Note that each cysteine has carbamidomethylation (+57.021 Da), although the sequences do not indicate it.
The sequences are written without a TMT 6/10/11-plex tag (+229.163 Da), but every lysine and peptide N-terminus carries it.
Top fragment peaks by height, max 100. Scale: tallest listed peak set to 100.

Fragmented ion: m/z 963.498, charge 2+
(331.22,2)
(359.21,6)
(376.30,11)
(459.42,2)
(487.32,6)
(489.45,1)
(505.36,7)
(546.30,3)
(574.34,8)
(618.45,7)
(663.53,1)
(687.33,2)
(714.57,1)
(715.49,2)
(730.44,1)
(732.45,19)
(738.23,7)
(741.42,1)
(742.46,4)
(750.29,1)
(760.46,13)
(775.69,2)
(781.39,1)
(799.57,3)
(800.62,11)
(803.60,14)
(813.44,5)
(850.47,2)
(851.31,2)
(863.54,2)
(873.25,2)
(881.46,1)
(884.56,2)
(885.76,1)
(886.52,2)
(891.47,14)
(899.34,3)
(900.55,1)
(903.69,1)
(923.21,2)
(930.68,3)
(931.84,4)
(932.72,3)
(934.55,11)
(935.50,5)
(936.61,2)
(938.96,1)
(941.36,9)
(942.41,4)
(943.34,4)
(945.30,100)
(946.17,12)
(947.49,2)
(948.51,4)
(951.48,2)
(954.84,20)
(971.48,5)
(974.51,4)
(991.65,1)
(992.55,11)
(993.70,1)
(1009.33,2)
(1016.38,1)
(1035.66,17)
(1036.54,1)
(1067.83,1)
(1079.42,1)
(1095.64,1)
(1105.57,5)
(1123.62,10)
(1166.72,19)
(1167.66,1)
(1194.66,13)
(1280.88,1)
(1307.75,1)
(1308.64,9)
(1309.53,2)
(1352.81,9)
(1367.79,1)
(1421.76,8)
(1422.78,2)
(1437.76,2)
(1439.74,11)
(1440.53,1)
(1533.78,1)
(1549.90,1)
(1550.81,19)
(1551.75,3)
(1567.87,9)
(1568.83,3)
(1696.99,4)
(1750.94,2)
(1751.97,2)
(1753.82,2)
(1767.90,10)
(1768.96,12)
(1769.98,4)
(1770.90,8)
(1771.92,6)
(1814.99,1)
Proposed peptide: EQSWMTMANLEK (prob. 0.99)
Modified residues: only the fixed ones
Monoisotopic mass: 1924.9793 Da
Share of listed intensity explained: 52%
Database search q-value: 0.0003
Source protein: DnaJ homolog subfamily C member 21 (DNAJC21, Q5F1R6)
Taxon: Homo sapiens
Precursor neutral mass: 1924.981 Da
Ions assigned: 954.84 -> precursor-H2O++, 732.45 -> y4 or a4, 1166.72 -> y8, 1550.81 -> b11, 1035.66 -> y7, 803.60 -> y5, 891.47 -> b5, 760.46 -> b4, 1194.66 -> b8, 934.55 -> y6, 992.55 -> b6, 376.30 -> y1, 1439.74 -> y10, 1123.62 -> b7, 1352.81 -> y9, 1567.87 -> y11, 1308.64 -> b9, 1421.76 -> b10, 574.34 -> b3, 618.45 -> y3, 505.36 -> y2, 487.32 -> b2, 359.21 -> b1, 935.50 -> y6 isotope, 1105.57 -> b7-H2O, 742.46 -> b4-H2O, 974.51 -> b6-H2O, 1568.83 -> y11 isotope, 546.30 -> a3, 1551.75 -> b11 isotope, 863.54 -> a5, 1309.53 -> b9 isotope, 993.70 -> b6 isotope, 1167.66 -> y8 isotope, 1036.54 -> y7 isotope

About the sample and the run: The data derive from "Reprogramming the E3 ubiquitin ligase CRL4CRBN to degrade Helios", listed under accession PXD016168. The analysed material came from Homo sapiens. Conditions of this sample: run type: fraction series; strain: Jurkat; material: cells; health: T-cell acute lymphoblastic leukemia cell line; time: 4 hours; tmt channels: vehicle (DMSO) x3, ALV1 1 µM, ALV2 1 µM; fraction: 13. Enzymatic digestion was performed using trypsin. Fragmentation by CID; spectra measured on Orbitrap Fusion Lumos. Fragment m/z values are accurate only to about 0.5.